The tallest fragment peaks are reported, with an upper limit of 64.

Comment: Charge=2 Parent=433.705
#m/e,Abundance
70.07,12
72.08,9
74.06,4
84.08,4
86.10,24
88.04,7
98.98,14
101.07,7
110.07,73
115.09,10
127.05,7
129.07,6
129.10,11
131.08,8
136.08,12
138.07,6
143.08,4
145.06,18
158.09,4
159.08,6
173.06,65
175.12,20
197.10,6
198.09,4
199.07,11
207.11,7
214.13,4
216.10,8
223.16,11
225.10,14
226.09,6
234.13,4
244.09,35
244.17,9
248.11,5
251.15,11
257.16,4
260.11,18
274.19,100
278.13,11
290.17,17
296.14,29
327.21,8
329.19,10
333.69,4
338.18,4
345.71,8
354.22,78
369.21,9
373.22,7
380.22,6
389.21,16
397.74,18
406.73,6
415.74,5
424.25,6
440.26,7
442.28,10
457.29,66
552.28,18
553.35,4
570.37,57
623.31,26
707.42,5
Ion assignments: 175.12 is y1 +R, 274.19 is y2 +V, 389.21 is y3 +D, 552.28 is y4 +Y, 623.31 is y5 +A, 173.06 is b2 +DG, 244.09 is b3 +A, 158.09 is y1-NH3, 257.16 is y2-NH3, 88.04 is a1, 145.06 is a2, 216.10 is a3, 72.08 is immonium V, 136.08 is immonium Y
Putative IDs: {"DGAAYDVR": "very strong, 99%"}
Modified residues: none
Chemical formula: C36H55N11O14
Calculated monoisotopic mass: 865.3930 Da
Explained intensity: 33%
Cleavages seen: 6 of 7
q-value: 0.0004
Neutral mass: 865.395 Da

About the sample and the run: Source organism: Streptomyces peucetius subsp. caesius. Digestion enzyme: trypsin. How were the spectra acquired? On Q Exactive HF, using HCD.